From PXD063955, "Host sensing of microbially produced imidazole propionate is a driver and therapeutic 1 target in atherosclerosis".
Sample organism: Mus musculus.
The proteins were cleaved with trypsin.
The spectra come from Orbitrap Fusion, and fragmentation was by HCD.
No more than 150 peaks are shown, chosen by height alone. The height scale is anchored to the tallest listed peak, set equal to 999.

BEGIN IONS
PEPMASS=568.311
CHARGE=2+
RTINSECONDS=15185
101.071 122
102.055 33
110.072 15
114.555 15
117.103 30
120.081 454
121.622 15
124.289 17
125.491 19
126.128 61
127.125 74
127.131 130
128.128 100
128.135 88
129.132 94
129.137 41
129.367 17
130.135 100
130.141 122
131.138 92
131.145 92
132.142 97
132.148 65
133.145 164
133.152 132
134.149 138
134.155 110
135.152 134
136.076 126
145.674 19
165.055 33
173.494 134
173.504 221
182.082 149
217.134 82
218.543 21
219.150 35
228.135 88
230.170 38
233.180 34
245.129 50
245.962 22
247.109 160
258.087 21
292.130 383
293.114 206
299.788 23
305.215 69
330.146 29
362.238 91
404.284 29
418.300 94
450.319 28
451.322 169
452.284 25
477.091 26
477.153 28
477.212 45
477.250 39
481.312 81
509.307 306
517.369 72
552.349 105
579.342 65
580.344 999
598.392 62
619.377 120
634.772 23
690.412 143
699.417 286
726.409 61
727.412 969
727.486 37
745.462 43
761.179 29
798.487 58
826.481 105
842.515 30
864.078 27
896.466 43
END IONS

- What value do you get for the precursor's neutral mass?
  That works out to 1134.607 Da: (m/z − 1.00728) × 2.

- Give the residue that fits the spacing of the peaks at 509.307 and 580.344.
  The gap amounts to 71.037; the matching residue is alanine (A) at residue mass 71.037.

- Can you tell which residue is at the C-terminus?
  Y, that is, tyrosine.

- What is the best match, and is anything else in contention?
    [TMTpro]-GFAFVQY - very high

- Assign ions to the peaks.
  182.082 is y1 +Y, 362.238 is b1 +[TMTpro]-G, 509.307 is b2 +F, 580.344 is b3 +A, 727.412 is b4 +F, 826.481 is b5 +V, 292.130 is y2-H2O, 293.114 is y2-NH3, 481.312 is a2, 552.349 is a3, 699.417 is a4, 798.487 is a5, 228.135 is internal-VQ, 101.071 is Imm-Q, 120.081 is Imm-F, 136.076 is Imm-Y, 305.215 is cleaved tag, 126.128 is tag reporter, 127.125 is tag reporter, 127.131 is tag reporter, 128.128 is tag reporter, 128.135 is tag reporter, 129.132 is tag reporter, 129.137 is tag reporter, 130.135 is tag reporter, 130.141 is tag reporter, 131.138 is tag reporter, 131.145 is tag reporter, 132.142 is tag reporter, 132.148 is tag reporter, 133.145 is tag reporter, 133.152 is tag reporter, 134.149 is tag reporter, 134.155 is tag reporter, 135.152 is tag reporter